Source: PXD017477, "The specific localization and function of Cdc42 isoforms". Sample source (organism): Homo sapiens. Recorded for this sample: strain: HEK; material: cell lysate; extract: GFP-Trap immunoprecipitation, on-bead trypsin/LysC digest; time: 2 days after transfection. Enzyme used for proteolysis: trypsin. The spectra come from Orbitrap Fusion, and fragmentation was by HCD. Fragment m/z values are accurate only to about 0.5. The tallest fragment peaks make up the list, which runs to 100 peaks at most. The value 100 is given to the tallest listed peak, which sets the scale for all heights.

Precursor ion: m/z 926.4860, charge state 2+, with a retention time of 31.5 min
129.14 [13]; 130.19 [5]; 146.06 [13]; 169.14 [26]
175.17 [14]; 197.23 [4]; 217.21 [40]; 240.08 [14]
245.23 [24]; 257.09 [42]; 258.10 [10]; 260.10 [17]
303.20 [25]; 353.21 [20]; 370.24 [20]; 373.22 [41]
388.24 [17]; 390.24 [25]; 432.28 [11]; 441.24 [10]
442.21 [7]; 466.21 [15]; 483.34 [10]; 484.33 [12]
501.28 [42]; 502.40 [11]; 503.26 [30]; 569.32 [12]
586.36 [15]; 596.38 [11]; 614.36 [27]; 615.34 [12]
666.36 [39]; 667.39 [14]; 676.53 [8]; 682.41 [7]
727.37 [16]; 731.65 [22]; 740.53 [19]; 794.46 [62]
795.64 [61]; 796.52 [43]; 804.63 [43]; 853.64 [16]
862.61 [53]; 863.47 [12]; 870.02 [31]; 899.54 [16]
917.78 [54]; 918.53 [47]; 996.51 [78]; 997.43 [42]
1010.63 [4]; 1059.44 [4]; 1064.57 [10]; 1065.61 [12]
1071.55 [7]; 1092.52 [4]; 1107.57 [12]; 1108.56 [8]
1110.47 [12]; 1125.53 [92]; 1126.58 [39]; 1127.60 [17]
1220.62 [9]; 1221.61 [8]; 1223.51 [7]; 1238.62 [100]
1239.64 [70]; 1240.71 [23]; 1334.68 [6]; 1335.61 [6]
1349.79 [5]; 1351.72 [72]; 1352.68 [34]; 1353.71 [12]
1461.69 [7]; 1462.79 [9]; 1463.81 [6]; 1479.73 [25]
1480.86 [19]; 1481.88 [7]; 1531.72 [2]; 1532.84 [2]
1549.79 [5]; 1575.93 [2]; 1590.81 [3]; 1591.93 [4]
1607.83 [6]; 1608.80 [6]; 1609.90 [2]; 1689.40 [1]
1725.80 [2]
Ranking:
1) LMQQLLESDKYAERK 0.99
Modifications: none | Elemental formula: C80H134N22O26S | Error: +0.8 ppm | Intensity explained: 65% | Bonds covered: 13 of 14 | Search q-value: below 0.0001 | Protein match: Stalled ribosome sensor GCN1 (GCN1, Q92616) | Position in protein: 1381-1395 | Organism: Homo sapiens | Neutral mass: 1850.957 Da | Order not shown by the fragments: S8-D9
Labelled peaks: 129.14 = y1-H2O | 217.21 = a2 | 245.23 = b2 | 303.20 = y2 | 373.22 = b3 | 432.28 = y3 | 483.34 = b4-H2O | 484.33 = b4-NH3 | 501.28 = b4 | 502.40 = b4 isotope | 503.26 = y4 | 586.36 = a5 | 596.38 = b5-H2O | 614.36 = b5 | 615.34 = b5 isotope | 666.36 = y5 | 667.39 = y5 isotope | 676.53 = y11++ | 727.37 = b6 | 740.53 = y12++ | 794.46 = y6 | 804.63 = y13++ | 853.64 = b14++ | 870.02 = y14++ | 917.78 = parent-H2O++ | 996.51 = y8 | 997.43 = y8 isotope | 1107.57 = y9-H2O | 1125.53 = y9 | 1126.58 = y9 isotope | 1220.62 = y10-H2O | 1238.62 = y10 | 1239.64 = y10 isotope | 1334.68 = y11-NH3 | 1335.61 = y11-NH3 isotope | 1349.79 = b11 | 1351.72 = y11 | 1352.68 = y11 isotope | 1461.69 = y12-H2O | 1462.79 = y12-NH3 | 1463.81 = y12-NH3 isotope | 1479.73 = y12 | 1480.86 = y12 isotope | 1531.72 = b13-H2O | 1532.84 = b13-NH3 | 1549.79 = b13 | 1590.81 = y13-NH3 | 1607.83 = y13 | 1608.80 = y13 isotope